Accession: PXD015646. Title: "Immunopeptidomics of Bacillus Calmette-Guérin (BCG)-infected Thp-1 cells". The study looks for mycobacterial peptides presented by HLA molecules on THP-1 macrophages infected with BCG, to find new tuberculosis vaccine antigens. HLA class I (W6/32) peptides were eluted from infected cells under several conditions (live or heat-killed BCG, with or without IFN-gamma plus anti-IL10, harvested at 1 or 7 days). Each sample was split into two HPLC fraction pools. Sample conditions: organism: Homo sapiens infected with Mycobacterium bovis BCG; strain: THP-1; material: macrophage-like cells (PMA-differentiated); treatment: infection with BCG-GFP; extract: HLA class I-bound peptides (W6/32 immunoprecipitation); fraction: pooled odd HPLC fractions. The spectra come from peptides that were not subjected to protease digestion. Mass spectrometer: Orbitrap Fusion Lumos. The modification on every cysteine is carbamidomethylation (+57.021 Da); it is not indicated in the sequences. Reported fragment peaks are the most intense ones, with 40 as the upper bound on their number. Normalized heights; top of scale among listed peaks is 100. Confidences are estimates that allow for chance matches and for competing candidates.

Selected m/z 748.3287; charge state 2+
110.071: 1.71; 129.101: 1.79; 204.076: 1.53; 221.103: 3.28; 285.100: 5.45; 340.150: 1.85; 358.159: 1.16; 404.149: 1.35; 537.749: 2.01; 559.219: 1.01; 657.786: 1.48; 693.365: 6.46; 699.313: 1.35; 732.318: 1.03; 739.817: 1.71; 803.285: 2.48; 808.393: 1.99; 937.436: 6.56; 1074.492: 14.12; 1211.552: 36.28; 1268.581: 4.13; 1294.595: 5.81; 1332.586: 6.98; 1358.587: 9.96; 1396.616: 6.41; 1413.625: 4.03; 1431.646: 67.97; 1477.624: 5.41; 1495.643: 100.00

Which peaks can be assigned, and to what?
{"y5": 693.365, "y6": 808.393, "y7": 937.436, "y8": 1074.492, "y8(2+)": 537.749, "y9": 1211.552, "y10": 1358.587, "b2": 285.100, "b4": 559.219, "b6": 803.285, "b10(2+)": 657.786, "y10-CH4SO": 1294.595, "b2-CH4SO": 221.103, "b3-CH4SO": 358.159, "b3-H2O": 404.149, "parent-NH3(2+)": 739.817, "parent": 1495.643, "Imm-H": 110.071}

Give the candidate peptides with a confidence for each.
1) HM[Oxidation]HHEDQQVRY: 0.99

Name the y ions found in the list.
y5, y6, y7, y8, y9 and y10.

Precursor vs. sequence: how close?
The m/z should be 748.3284 in theory, so the error is +0.4 ppm.

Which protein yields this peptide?
V-type proton ATPase subunit H (ATP6V1H, Q9UI12, Homo sapiens), residues 440 to 450.